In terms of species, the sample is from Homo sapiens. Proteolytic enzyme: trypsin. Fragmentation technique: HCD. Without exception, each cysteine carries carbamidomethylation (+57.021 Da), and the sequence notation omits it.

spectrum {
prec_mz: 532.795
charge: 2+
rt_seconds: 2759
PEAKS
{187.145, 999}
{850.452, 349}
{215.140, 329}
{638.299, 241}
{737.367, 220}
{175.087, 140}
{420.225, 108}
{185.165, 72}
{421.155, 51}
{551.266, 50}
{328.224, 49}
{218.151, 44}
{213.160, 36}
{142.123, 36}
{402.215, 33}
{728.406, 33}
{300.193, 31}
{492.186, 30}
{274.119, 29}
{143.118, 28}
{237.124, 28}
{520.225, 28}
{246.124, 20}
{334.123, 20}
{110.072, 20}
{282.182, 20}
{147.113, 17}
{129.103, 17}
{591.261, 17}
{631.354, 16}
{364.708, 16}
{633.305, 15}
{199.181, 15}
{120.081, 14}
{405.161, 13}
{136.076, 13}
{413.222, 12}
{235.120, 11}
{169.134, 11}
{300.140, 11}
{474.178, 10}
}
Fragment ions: [(187.145, "a2"), (850.452, "y7"), (215.140, "b2"), (638.299, "y5"), (737.367, "y6"), (185.165, "internal IV-CO"), (421.155, "internal SM(ox)W"), (551.266, "y4"), (328.224, "b3"), (218.151, "y2"), (213.160, "internal IV"), (300.193, "internal IVS"), (520.225, "internal VSM(ox)W"), (334.123, "internal M(ox)W"), (282.182, "internal IVS-H2O"), (147.113, "y1"), (129.103, "y1-H2O"), (405.161, "internal M(ox)WA")]
Potential peptides:
#1 TIIVSM(ox)WAK, probability 0.75
#2 TIIVSMW(ox)AK, probability 0.20
Protein match: Hemoglobin subunit zeta (HBZ, P02008) | Neutral mass: 1063.575 Da